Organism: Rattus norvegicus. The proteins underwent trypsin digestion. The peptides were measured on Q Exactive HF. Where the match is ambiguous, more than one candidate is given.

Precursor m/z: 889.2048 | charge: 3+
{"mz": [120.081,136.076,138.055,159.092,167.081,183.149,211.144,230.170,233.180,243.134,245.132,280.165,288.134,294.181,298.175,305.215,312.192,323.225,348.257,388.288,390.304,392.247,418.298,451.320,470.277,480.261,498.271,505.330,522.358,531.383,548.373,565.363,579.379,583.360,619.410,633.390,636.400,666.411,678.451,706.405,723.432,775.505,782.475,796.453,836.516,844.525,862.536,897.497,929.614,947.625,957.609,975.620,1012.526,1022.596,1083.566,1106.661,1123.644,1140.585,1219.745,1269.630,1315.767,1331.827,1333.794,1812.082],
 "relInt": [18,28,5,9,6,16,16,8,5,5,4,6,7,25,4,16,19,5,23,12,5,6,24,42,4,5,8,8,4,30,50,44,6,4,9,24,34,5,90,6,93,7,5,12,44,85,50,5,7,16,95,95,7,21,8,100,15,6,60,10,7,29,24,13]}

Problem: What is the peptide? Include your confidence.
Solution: (+304.21)-IIFPSIMLLPLTWLSANK(+304.21)
Confidence: 99%

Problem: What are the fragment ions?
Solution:
* 451.320 = y1
* 565.363 = y2
* 636.400 = y3
* 723.432 = y4
* 836.516 = y5
* 1022.596 = y6
* 1123.644 = y7
* 418.298 = b1
* 531.383 = b2
* 678.451 = b3
* 775.505 = b4
* 862.536 = b5
* 975.620 = b6
* 1106.661 = b7
* 1219.745 = b8
* 706.405 = y4-NH3
* 1315.767 = y9-H2O
* 844.525 = b5-H2O
* 957.609 = b6-H2O
* 1812.082 = b13-H2O
* 390.304 = a1
* 947.625 = a6
* 183.149 = internal-LP-CO
* 211.144 = internal-LP
* 245.132 = internal-IM
* 280.165 = internal-PSI-H2O
* 288.134 = internal-TW
* 294.181 = internal-PLT-H2O
* 298.175 = internal-PSI
* 312.192 = internal-PLT
* 498.271 = internal-PLTW
* 120.081 = immonium F
* 159.092 = immonium W
* 305.215 = tag ion

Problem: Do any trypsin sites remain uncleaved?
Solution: No missed cleavages.

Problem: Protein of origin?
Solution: NADH-ubiquinone oxidoreductase chain 4 (Mt-nd4, P05508), residues 4 to 21; number of other genes with the same peptide: 2.